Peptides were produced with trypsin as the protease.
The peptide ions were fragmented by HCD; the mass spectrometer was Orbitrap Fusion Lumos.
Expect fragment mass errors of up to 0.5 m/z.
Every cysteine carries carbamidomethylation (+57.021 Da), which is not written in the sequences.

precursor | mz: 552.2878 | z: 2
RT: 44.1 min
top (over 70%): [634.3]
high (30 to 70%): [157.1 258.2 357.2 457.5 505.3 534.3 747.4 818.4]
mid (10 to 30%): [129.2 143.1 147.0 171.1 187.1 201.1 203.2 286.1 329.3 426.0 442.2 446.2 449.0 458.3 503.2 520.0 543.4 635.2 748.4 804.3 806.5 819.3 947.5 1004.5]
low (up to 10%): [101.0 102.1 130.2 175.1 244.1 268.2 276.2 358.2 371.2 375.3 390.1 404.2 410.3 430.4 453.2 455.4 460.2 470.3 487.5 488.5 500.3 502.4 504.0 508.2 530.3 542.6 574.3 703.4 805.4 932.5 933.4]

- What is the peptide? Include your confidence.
  VGEAIETTQR (0.90); REAMQNKAR (0.05)

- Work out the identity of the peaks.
  - 129.2: a2
- 157.1: b2
- 175.1: y1
- 258.2: a3
- 268.2: b3-H2O
- 286.1: b3
- 329.3: a4
- 357.2: b4
- 358.2: b4 M+1
- 404.2: y3
- 470.3: b5
- 505.3: y4
- 543.4: precursor-H2O(2+)
- 634.3: y5
- 635.2: y5 M+1
- 747.4: y6
- 748.4: y6 M+1
- 818.4: y7
- 819.3: y7 M+1
- 947.5: y8
- 1004.5: y9

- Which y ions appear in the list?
  y1, y3, y4, y5, y6, y7, y8 and y9.

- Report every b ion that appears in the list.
  b2, b3, b4 and b5.

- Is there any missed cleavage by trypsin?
  None.